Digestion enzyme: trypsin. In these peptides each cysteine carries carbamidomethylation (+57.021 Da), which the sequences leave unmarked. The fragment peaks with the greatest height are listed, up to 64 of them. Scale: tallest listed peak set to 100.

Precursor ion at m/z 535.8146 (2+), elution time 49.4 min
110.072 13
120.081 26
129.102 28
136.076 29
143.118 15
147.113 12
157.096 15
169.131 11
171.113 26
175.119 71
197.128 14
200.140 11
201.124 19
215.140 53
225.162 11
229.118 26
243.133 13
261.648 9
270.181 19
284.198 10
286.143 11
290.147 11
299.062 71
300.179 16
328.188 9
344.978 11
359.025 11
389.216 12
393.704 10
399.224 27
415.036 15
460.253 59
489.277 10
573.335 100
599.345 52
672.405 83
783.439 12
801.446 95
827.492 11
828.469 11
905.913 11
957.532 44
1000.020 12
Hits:
- LGVEVIAVDR (99%)
Modifications: none; Formula: C47H83N13O15; Calculated mass: 1069.6132 Da; Bond coverage: 9 of 9; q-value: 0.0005; Residues whose order the peaks leave open: none
Labelled peaks: 175.12 -> y1 | 290.15 -> y2 | 389.22 -> y3 | 460.25 -> y4 | 573.34 -> y5 | 672.41 -> y6 | 801.45 -> y7 | 957.53 -> y9 | 171.11 -> b2 | 270.18 -> b3 | 399.22 -> b4 | 328.19 -> y6-NH3++ | 783.44 -> y7-H2O | 143.12 -> a2 | 129.10 -> int(GV-CO) | 157.10 -> int(GV) | 201.12 -> int(VE-CO) | 229.12 -> int(VE) | 284.20 -> int(VIA)